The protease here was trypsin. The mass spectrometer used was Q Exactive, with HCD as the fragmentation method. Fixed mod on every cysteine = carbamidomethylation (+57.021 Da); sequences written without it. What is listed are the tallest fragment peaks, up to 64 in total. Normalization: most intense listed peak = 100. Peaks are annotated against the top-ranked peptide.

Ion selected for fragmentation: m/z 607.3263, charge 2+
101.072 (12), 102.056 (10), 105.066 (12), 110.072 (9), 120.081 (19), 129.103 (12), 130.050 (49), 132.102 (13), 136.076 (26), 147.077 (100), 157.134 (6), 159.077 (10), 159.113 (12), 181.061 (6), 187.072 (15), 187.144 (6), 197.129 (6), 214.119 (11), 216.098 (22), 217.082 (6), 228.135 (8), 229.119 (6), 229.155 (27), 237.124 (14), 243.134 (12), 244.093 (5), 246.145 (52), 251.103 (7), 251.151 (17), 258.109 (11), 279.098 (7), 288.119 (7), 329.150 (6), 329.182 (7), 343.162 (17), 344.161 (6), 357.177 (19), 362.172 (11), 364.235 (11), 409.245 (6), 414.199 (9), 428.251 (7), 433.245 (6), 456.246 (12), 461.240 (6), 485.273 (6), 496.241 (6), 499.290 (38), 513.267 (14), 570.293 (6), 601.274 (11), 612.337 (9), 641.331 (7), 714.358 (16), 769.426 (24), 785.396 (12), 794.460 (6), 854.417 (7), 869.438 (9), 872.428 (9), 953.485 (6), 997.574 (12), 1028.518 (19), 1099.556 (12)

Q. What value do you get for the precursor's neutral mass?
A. The m/z less the proton mass (1.00728), all multiplied by 2, is 1212.638 Da.

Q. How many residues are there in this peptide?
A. Its length is 12 residues.

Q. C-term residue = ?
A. Glutamine, i.e. Q.

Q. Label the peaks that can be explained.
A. 147.08 = y1 +Q, 246.15 = y2 +V, 214.12 = b2 +VN, 343.16 = b3 +E, 456.25 = b4 +L, 513.27 = b5 +G, 612.34 = b6 +V, 869.44 = b9 +GEA, 130.05 = y1-17, 228.14 = y2-18, 229.12 = y2-17, 496.24 = b5-17, 428.25 = a4, 485.27 = a5, 258.11 = internal GEA, 357.18 = internal NEL, 414.20 = internal NELG, 101.07 = Imm-Q, 102.06 = Imm-E

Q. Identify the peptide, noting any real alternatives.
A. VNELGVGEAVVQ
Confidence: 0.99

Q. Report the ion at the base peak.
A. m/z 147.077 is labelled y1, which refers to the last residue (Q), charge 1+.